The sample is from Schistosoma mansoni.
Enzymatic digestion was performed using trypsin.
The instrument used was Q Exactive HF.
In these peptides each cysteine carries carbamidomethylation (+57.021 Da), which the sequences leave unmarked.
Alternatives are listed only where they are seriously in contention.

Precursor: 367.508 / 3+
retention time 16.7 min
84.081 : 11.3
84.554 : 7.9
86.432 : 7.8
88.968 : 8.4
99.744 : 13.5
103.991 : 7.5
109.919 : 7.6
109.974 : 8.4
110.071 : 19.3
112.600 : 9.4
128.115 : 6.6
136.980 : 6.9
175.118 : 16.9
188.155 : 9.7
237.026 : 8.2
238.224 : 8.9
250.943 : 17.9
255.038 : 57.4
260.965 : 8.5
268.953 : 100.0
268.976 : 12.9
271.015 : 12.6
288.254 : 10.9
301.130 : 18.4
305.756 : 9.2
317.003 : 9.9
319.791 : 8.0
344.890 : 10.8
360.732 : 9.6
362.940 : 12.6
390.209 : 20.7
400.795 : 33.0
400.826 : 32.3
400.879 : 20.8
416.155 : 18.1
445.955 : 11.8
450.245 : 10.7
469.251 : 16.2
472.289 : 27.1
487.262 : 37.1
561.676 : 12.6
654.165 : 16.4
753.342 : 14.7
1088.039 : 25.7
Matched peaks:
175.12 → y1 +R
390.21 → y3 +SQ
487.26 → y4 +P
301.13 → b2 +YH
416.16 → b3 +D
469.25 → y4-18
110.07 → immonium H
Ranked matches: {"YHDTPPSQR": 0.99}
Modified residues: none; Elemental formula: C47H69N15O16; Calculated monoisotopic mass: 1099.5047 Da; Explained intensity: 19%; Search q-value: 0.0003; Source protein: Putative p30 dbc protein (G4VSY1); Position in protein: 89-97; Measured neutral mass: 1099.502 Da; Order not shown by the fragments: Y1-H2, T4-P5, S7-Q8